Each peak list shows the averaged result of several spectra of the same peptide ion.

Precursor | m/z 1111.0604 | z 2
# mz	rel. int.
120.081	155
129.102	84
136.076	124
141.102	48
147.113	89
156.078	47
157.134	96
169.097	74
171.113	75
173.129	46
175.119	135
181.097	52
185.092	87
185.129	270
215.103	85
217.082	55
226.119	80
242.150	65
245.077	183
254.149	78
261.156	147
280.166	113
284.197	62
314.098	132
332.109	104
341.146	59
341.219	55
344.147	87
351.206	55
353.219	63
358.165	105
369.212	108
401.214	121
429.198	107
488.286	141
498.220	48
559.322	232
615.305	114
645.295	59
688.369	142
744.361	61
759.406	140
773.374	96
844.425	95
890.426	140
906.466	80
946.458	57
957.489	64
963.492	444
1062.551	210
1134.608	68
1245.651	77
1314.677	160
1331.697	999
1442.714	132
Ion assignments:
| m/z | ion |
|---|---|
| 1331.697 | y13+ |
| 963.492 | y9+ |
| 185.129 | b2+ |
| 559.322 | y5+ |
| 1062.551 | y10+ |
| 245.077 | DE internal |
| 1314.677 | y13-NH3+ |
| 120.081 | F immonium |
| 261.156 | y2+ |
| 688.369 | y6+ |
| 488.286 | y4+ |
| 759.406 | y7+ |
| 890.426 | b8+ |
| 314.098 | DES-H2O internal |
| 1442.714 | y14-NH3+ |
| 615.305 | b6+ |
| 369.212 | PTAV internal |
| 332.109 | DES internal |
| 157.134 | a2+ |
| 147.113 | y1+ |
| 344.147 | VDE internal |
| 215.103 | VD internal |
| 129.102 | y1-H2O+ |
| 226.119 | QP internal |
| 906.466 | y8+ |
| 171.113 | AV internal |
| 284.197 | b3+ |
| 744.361 | b7-H2O+ |
| 946.458 | y9-NH3+ |
| 217.082 | ES internal |
Rank 1: LAVDESFQPTAVGFAEALNNK
Reliability: firm, 99%
Alternative assignments: none
Mods: none
Calculated monoisotopic mass: 2220.1063 Da
Share of listed intensity explained: 71%

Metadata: The biological material was derived from Escherichia coli. Fragmentation technique: HCD.